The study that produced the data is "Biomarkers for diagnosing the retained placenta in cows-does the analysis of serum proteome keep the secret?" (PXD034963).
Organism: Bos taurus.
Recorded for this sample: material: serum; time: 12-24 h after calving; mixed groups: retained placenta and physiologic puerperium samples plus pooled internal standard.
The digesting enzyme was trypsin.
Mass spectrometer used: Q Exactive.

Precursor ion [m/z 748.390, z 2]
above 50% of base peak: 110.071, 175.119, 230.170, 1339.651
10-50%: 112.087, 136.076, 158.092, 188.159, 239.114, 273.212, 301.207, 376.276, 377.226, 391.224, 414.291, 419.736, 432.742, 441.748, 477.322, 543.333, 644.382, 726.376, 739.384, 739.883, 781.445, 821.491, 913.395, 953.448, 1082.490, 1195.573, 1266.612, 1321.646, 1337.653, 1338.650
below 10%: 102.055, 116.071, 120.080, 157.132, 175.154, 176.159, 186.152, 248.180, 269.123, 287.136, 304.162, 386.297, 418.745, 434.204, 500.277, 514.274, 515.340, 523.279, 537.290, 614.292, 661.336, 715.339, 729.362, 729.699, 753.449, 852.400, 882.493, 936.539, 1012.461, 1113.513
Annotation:
* 175.12 = y1 +R
* 304.16 = y2 +E
* 614.29 = y4 +YF
* 715.34 = y5 +T
* 852.40 = y6 +H
* 953.45 = y7 +T
* 1082.49 = y8 +E
* 1195.57 = y9 +L
* 301.21 = b1 +[TMT6plex]-A
* 414.29 = b2 +L
* 543.33 = b3 +E
* 644.38 = b4 +T
* 781.45 = b5 +H
* 391.22 = b5++
* 882.49 = b6 +T
* 441.75 = b6++
* 523.28 = b7++ +Y
* 661.34 = b9++ +FE
* 158.09 = y1-NH3
* 287.14 = y2-NH3
* 434.20 = y3-NH3
* 432.74 = b6-H2O++
* 514.27 = b7-H2O++
* 273.21 = a1
* 386.30 = a2
* 515.34 = a3
* 753.45 = a5
* 739.38 = p-H2O++
* 739.88 = p-NH3++
* 239.11 = internal TH
* 102.06 = imm(E)
* 110.07 = imm(H)
* 112.09 = imm(R-NH3)
* 120.08 = imm(F)
* 136.08 = imm(Y)
* 230.17 = cleaved tag
Plausible peptides:
#1 [TMT6plex]-ALETHTYFER (prob. 99%)
Modified residues: a TMT 6/10/11-plex tag on the N-terminus
Monoisotopic mass: 1494.7670 Da
Precursor neutral mass: 1494.765 Da